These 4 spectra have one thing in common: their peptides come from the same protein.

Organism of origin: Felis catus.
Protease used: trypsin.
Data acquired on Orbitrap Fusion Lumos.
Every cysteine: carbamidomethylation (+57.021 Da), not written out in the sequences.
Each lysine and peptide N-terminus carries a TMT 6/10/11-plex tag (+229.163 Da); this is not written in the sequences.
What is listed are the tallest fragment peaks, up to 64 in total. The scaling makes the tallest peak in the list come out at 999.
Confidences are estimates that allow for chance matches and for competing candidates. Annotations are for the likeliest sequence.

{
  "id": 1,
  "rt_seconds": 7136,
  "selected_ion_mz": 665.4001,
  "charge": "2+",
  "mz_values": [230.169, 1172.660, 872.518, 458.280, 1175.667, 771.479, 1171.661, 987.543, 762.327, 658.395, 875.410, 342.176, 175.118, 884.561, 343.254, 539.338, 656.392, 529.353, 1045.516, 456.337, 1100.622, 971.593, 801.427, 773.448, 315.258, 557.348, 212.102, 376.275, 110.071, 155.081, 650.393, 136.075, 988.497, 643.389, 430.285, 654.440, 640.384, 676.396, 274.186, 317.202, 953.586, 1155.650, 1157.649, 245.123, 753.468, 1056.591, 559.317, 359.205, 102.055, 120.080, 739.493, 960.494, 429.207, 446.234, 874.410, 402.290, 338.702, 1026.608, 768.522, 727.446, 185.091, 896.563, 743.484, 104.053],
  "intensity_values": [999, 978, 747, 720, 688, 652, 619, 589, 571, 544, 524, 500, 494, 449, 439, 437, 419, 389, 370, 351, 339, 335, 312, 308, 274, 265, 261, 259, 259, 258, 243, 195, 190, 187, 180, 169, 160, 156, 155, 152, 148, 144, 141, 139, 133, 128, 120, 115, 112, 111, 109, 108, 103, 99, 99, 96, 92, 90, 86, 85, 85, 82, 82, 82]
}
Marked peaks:
- 175.118: y1
- 359.205: y3
- 446.234: y4
- 559.317: y5
- 773.448: y7
- 872.518: y8
- 987.543: y9
- 343.254: b1
- 458.280: b2
- 557.348: b3
- 658.395: b4
- 771.479: b5
- 884.561: b6
- 971.593: b7
- 245.123: y2-NH3
- 342.176: y3-NH3
- 429.207: y4-NH3
- 539.338: b3-H2O
- 640.384: b4-H2O
- 753.468: b5-H2O
- 953.586: b7-H2O
- 315.258: a1
- 430.285: a2
- 529.353: a3
- 743.484: a5
- 656.392: precursor-H2O 2+
- 185.091: internal SP
- 230.169: intact tag
Proposed peptide: LDVTILSPSR
Match confidence: 99%

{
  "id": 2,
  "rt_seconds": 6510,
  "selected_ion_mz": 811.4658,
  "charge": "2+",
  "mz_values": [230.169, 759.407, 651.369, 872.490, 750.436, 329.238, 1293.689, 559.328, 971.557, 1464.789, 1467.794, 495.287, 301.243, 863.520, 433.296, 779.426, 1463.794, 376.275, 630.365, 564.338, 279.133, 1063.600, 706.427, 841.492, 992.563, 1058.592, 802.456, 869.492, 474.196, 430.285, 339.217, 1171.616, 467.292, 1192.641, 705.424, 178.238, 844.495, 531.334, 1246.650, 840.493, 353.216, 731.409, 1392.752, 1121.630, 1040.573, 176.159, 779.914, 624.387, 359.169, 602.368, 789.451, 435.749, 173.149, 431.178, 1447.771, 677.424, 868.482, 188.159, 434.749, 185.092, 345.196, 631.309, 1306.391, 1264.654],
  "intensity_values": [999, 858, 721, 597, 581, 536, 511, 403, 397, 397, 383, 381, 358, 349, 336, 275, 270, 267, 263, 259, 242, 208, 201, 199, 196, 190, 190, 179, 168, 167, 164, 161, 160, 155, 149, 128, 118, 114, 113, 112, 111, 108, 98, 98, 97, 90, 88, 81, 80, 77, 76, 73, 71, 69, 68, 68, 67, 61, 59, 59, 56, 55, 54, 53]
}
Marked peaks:
- 376.275: y1
- 433.296: y2
- 564.338: y3
- 651.369: y4
- 750.436: y5
- 863.520: y6
- 992.563: y7
- 1063.600: y8
- 1192.641: y9
- 1293.689: y10
- 329.238: b1
- 430.285: b2
- 559.328: b3
- 630.365: b4
- 759.407: b5
- 872.490: b6
- 971.557: b7
- 1058.592: b8
- 1246.650: b10
- 1040.573: b8-H2O
- 1171.616: b9-H2O
- 301.243: a1
- 531.334: a3
- 602.368: a4
- 731.409: a5
- 844.495: a6
- 802.456: precursor-H2O 2+
- 431.178: internal TEAE
- 230.169: intact tag
Proposed peptide: VTEAEIVSMGK
Match confidence: 99%

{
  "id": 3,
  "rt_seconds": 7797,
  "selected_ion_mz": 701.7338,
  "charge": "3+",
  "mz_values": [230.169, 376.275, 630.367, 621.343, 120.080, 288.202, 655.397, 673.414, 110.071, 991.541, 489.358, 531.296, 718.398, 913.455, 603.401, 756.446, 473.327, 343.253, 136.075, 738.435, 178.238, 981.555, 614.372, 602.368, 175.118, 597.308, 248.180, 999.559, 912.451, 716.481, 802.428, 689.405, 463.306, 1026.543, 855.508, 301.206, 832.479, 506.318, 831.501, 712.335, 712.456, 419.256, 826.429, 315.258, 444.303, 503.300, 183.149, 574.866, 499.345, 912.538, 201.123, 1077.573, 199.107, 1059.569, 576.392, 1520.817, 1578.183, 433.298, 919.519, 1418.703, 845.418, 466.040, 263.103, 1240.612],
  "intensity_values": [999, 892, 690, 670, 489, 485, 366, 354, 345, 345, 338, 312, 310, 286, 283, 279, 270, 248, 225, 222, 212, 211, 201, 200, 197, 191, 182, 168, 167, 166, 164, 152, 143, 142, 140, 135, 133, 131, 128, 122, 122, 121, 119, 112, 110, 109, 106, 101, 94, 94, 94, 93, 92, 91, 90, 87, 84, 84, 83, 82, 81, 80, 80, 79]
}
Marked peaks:
- 376.275: y1
- 489.358: y2
- 603.401: y3
- 716.481: y4
- 831.501: y5
- 991.541: y6
- 301.206: b1
- 655.397: b5
- 756.446: b6
- 855.508: b7
- 912.538: b8
- 999.559: b9
- 738.435: b6-H2O
- 981.555: b9-H2O
- 230.169: intact tag
Proposed peptide: APSVATVGSICDLNLK
Match confidence: 99%

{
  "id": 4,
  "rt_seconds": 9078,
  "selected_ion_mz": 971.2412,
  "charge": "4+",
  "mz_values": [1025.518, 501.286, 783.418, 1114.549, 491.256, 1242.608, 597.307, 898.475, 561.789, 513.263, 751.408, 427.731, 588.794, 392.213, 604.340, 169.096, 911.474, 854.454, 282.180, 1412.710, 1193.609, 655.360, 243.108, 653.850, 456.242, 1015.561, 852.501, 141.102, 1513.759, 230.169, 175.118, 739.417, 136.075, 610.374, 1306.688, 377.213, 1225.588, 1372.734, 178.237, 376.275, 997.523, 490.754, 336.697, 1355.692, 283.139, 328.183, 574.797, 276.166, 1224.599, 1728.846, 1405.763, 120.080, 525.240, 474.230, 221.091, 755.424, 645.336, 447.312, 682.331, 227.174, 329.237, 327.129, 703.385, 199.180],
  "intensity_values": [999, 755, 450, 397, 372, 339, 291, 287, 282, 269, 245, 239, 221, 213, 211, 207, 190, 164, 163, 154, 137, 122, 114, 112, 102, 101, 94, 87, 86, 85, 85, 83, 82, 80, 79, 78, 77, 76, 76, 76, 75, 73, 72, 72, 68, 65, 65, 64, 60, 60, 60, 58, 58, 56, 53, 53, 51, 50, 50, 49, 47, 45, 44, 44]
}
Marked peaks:
- 175.118: y1
- 276.166: y2
- 377.213: y3
- 491.256: y4
- 604.340: y5
- 751.408: y6
- 898.475: y7
- 1114.549: y9
- 1242.608: y10
- 1355.692: y11
- 1412.710: y12
- 1513.759: y13
- 1728.846: y16
- 329.237: b1
- 501.286: b3
- 655.360: b5
- 783.418: b6
- 854.454: b7
- 911.474: b8
- 1025.518: b9
- 1193.609: b11
- 1306.688: b12
- 1405.763: b13
- 474.230: y4-NH3
- 1224.599: y10-H2O
- 1225.588: y10-NH3
- 755.424: a6
- 997.523: a9
- 141.102: internal PA-CO
- 169.096: internal PA
- 221.091: internal YG
- 243.108: internal AGN
- 282.180: internal PAL
- 283.139: internal PGQ
- 327.129: internal GDPG
- 525.240: internal PGQAGN
- 120.080: imm F
- 136.075: imm Y
- 230.169: intact tag
Proposed peptide: VGDPGQAGNPALVSAYGAGLEGGTTGIQSEFFINTTR
Match confidence: 99%

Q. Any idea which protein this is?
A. Calponin-homology (CH) domain-containing protein (FLNB, A0ABI7YC43).